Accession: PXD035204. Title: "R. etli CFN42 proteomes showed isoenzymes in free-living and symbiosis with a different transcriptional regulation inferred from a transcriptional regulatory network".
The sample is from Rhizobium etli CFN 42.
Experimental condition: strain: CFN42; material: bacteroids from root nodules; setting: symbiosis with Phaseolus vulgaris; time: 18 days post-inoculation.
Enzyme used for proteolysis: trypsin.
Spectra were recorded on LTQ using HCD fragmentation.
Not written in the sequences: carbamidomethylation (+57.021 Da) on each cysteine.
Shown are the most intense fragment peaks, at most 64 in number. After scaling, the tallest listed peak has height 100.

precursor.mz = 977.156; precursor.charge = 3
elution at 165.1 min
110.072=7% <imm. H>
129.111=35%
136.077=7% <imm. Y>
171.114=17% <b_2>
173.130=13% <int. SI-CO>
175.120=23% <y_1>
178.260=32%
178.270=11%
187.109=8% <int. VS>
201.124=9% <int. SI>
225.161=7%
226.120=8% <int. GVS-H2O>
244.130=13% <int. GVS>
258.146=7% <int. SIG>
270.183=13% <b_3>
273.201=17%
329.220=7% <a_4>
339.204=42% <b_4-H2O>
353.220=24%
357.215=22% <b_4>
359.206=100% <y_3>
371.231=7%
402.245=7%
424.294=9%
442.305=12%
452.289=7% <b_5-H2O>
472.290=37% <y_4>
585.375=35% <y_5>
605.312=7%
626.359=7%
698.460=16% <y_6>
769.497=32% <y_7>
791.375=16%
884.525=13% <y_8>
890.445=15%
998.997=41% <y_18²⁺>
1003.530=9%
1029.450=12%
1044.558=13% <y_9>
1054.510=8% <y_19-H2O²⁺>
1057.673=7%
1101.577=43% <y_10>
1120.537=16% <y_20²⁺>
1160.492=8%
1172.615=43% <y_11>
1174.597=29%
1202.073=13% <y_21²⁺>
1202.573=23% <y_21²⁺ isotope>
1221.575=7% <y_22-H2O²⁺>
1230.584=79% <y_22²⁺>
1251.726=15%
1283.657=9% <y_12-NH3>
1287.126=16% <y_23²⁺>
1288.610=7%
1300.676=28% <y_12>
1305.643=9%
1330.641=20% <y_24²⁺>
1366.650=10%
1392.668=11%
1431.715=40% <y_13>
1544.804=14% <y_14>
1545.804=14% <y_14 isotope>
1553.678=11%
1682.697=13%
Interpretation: IGVSIGYNEPMSHLMQAGCDAIIIPSR
Certainty: high, 99%
Modified residues: only the fixed ones
Formula: C126H205N35O39S3
Matched intensity: 71%
Bond coverage: 20 of 26
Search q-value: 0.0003
From protein: Glycogen synthase (glgA, Q2K485)
Species: Rhizobium etli